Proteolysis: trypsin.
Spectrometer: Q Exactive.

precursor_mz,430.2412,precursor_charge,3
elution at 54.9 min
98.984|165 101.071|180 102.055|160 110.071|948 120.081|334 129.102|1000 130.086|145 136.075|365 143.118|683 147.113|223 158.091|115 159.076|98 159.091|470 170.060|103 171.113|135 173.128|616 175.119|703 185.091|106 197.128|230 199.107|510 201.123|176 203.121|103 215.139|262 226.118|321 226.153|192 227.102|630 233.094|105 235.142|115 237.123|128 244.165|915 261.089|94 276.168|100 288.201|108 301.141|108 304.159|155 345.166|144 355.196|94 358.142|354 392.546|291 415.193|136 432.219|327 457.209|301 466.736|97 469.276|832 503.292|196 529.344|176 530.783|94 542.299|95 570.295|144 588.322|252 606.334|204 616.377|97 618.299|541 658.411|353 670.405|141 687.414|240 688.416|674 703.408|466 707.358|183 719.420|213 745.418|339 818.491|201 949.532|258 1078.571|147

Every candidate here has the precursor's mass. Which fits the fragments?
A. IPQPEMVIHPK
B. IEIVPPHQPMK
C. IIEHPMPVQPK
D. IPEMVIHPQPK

Choose D, IPEMVIHPQPK. Matches among the b and y ions: 4 for A, 2 for B, 3 for C and 11 for D.

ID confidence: 99%
Labelled peaks:
| m/z | ion |
|---|---|
| 129.102 | y1-H2O |
| 110.071 | Imm-H |
| 244.165 | y2 |
| 469.276 | y4 |
| 358.142 | int(PEM) |
| 457.209 | int(PEMV) |
| 392.546 | y10³⁺ |
| 949.532 | y8 |
| 588.322 | y10²⁺ |
| 147.113 | y1 |
| 719.420 | y6 |
| 606.334 | y5 |
| 818.491 | y7 |
| 226.153 | y2-H2O |
| 707.358 | int(PEMVIH) |
| 101.071 | Imm-Q |
| 102.055 | Imm-E |
| 1078.571 | y9 |
| 130.086 | y1-NH3 |
| 570.295 | b5 |
| 235.142 | y4²⁺ |
| 542.299 | a5 |
| 355.196 | y3-NH3 |
| 530.783 | y9-H2O²⁺ |